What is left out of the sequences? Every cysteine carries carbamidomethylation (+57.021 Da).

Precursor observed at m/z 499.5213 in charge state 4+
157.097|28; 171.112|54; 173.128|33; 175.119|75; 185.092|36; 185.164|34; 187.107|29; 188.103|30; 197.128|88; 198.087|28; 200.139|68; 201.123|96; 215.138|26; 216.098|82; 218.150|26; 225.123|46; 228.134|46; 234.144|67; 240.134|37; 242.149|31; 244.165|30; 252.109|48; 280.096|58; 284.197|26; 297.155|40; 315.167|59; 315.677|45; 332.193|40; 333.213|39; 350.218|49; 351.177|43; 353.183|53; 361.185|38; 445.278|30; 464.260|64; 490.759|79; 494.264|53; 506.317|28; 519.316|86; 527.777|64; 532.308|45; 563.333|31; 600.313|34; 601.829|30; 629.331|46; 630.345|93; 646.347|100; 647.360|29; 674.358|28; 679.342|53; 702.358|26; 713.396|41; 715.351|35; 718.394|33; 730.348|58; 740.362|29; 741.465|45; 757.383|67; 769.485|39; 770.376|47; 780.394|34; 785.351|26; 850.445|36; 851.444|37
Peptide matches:
- NHVLVPEHQPLTPEEKK	0.90
Modifications: none; Molecular formula: C89H143N25O27; Mass error: -1.2 ppm; Intensity explained: 14%; Cleavages seen: 6 of 16; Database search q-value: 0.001; Observed mass: 1994.056 Da; Order not shown by the fragments: N1-H2, P6-Q9, P10-T12, P13-K17
Identified fragments: 630.345 y5; 527.777 b9^2; 464.260 b4; 252.109 b2; 315.677 y5^2; 351.177 b3; 563.333 b5; 674.358 b12-H2O^2

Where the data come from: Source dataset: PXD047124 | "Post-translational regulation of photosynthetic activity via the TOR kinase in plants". The biological source of the sample is Nicotiana benthamiana. Cleavage enzyme: trypsin. Fragmentation: HCD; instrument: Q Exactive.